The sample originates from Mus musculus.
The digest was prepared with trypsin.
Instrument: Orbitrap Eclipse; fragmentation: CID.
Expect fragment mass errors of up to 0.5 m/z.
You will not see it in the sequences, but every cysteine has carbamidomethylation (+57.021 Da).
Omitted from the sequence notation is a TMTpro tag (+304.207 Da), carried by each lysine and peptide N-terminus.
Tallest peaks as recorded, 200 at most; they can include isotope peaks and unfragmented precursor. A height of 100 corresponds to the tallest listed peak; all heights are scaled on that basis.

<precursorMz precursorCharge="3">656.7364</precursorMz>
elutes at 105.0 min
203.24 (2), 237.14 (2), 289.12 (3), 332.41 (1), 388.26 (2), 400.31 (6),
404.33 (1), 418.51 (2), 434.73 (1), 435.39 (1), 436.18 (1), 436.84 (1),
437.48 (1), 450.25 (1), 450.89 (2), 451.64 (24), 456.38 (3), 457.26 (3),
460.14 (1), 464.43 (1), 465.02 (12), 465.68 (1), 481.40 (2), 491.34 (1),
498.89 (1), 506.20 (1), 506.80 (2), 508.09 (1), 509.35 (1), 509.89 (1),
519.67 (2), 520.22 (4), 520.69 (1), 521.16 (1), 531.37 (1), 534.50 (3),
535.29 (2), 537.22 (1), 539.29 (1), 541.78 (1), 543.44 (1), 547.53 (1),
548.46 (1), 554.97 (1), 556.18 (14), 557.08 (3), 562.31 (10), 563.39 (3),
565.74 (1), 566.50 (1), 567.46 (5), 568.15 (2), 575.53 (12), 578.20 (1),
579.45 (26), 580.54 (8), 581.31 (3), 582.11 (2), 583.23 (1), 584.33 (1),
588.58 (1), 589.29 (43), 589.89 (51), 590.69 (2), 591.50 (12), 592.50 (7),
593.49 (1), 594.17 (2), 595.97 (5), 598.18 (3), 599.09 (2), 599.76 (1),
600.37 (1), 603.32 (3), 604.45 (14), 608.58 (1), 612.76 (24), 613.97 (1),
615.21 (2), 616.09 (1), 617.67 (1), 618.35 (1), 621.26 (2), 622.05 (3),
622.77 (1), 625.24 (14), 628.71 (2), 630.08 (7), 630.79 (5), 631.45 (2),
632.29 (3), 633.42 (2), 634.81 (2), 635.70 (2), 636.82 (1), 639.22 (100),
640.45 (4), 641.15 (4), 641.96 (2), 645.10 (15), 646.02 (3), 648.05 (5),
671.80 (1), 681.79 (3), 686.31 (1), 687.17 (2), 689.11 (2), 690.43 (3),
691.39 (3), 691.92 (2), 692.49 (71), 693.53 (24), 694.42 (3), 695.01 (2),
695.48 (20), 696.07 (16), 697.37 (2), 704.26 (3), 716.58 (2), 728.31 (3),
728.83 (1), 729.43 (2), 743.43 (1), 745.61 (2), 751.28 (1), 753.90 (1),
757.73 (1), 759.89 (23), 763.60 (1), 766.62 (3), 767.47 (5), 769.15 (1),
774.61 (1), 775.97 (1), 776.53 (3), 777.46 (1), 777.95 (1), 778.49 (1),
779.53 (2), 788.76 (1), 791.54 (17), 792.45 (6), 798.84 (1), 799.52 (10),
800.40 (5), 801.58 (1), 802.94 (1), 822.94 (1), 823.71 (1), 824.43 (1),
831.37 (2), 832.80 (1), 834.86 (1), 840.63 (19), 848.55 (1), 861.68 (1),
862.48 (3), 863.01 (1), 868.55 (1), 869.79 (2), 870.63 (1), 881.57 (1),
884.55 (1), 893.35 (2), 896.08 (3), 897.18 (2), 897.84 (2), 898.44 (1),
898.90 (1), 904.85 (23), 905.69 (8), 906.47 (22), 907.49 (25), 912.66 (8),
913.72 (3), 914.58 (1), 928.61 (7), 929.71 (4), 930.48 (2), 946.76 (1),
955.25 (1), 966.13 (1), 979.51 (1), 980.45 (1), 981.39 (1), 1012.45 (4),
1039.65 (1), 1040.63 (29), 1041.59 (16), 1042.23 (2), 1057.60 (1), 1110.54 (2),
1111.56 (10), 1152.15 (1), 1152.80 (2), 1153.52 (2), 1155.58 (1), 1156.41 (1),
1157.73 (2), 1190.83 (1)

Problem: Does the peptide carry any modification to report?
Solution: No, none to report.

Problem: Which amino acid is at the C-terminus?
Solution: K = lysine.

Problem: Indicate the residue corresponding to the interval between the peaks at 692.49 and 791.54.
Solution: The residue matching the gap of 99.05 is valine (V), residue mass 99.07.

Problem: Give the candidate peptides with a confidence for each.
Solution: IYFALQHVIQK
P(correct): 99%
Lower-ranked matches: none found

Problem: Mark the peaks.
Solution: 465.02 [y5^2]; 562.31 [y2-NH3]; 579.45 [y2]; 580.54 [y2 M+1]; 589.29 [b7^2]; 639.22 [b8^2]; 692.49 [y3]; 693.53 [y3 M+1]; 695.48 [b9^2]; 759.89 [b10^2]; 791.54 [y4]; 792.45 [y4 M+1]; 799.52 [b4]; 800.40 [b4 M+1]; 912.66 [b5]; 913.72 [b5 M+1]; 928.61 [y5]; 929.71 [y5 M+1]; 1040.63 [b6]; 1041.59 [b6 M+1]

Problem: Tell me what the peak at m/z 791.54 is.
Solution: The annotation at m/z 791.54 is y4, which stands for the last 4 residues (VIQK), charge 1+.

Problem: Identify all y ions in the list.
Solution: y2, y3, y4 and y5.

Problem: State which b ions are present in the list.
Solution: b4, b5, b6, b7, b8, b9 and b10.